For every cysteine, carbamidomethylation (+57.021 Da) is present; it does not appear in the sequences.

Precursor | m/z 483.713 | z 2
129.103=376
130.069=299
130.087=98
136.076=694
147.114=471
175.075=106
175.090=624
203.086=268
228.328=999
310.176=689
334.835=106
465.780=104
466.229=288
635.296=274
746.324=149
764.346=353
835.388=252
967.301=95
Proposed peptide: MAEGTSNEK
Confidence: 99%
Calculated mass: 965.4124 Da
Intensity explained: 46%
Protein: PilC1 (pilC1, B6SE66)
Residues: 1055-1063
Species: Kingella kingae
Measured neutral mass: 965.411 Da
Residues the ladder does not order: G4-E8
Assignments: 129.103 (y1-H2O), 130.087 (y1-NH3), 147.114 (y1), 175.090 (a2), 203.086 (b2), 635.296 (y6), 746.324 (y7-H2O), 764.346 (y7), 835.388 (y8)

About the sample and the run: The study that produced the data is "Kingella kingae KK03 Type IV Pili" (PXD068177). The material is from Kingella kingae PYKK081. Proteomic identification of proteins in purified type IV pili from wild-type Kingella kingae strain KK03, used to find the minor pilins that make up the pilus. A single pilus preparation was analysed; the rest of the study used genetics, adherence, motility and transformation assays. Experimental condition: strain: KK03; genotype: wild type; material: purified type IV pili; medium: chocolate agar. enzyme=trypsin. The mass spectrometer used for acquisition was Orbitrap Exploris 480.